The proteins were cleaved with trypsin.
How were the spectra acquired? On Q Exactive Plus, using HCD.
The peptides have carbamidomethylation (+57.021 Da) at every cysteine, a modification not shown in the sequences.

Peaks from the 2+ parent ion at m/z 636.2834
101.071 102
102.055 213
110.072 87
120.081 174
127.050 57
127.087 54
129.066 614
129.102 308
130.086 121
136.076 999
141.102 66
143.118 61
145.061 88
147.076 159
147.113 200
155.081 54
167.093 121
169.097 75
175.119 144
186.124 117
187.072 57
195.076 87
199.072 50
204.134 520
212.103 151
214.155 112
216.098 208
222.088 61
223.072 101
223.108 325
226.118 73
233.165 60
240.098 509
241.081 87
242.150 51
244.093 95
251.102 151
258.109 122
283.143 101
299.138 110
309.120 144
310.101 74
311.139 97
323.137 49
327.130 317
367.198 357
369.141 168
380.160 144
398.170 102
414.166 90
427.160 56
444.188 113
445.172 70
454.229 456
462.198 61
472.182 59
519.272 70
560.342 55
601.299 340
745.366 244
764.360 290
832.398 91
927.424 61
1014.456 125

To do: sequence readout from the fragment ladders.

The precursor is at m/z 636.2834, its charge is 2+, and its neutral mass is 1270.552 Da.

y series, reading in from the C-terminus, initial value water plus a proton (19.018):
y1 147.113: +128.095 = K
y2 204.134: +57.021 = G
y3 367.198: +163.064 = Y
y4 454.229: +87.031 = S
y5 601.299: +147.070 = F
y6 764.360: +163.061 = Y
y7 927.424: +163.064 = Y
y8 1014.456: +87.032 = S
From: last y ion; to: whole peptide (MH+); difference: 257.10 = a mass that would fit A + W, or E + Q

Partial sequence: <257.10>SYYFSYGK.

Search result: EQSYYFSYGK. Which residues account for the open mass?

The gap of 257.10 is EQ, calculated 257.101.
The peptide's calculated mass is 1270.551 Da.

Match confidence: near certain, 99%
Fragment annotation:
101.071,imm Q
102.055,a1
120.081,imm F
129.102,y1-H2O
130.086,y1-NH3
136.076,imm Y
147.113,y1
186.124,y2-H2O
204.134,y2
216.098,internal QS
223.108,internal SY-CO
240.098,b2-H2O
241.081,b2-NH3
251.102,internal SY
258.109,b2
283.143,internal YF-CO
311.139,internal YF
327.130,b3-H2O
367.198,y3
380.160,internal YFS-H2O
398.170,internal YFS
414.166,internal SYY
454.229,y4
601.299,y5
764.360,y6
927.424,y7
1014.456,y8